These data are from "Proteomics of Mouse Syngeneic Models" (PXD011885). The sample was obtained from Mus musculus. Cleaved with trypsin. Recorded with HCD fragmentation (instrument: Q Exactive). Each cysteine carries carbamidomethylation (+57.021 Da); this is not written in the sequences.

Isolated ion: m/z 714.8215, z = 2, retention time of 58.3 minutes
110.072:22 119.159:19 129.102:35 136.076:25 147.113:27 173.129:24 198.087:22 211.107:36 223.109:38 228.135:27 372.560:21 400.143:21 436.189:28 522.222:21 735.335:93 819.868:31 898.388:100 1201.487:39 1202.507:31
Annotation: 898.388: y7, 735.335: y6, 1201.487: y10, 211.107: b2-NH3, 129.102: y1-H2O, 436.189: y3, 147.113: y1, 228.135: b2, 136.076: imm. Y
Possible sequences: {"LNSSEYGELCEK": 0.90}
Chemical formula: C59H93N15O24S
Theoretical neutral mass: 1427.6239 Da
Mass error: +3.2 ppm
Share of listed intensity explained: 62%
Bond coverage: 5 of 11
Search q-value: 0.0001
Measured neutral mass: 1427.628 Da
Residues the ladder does not order: L1-N2, S3-E5, G7-L9, C10-E11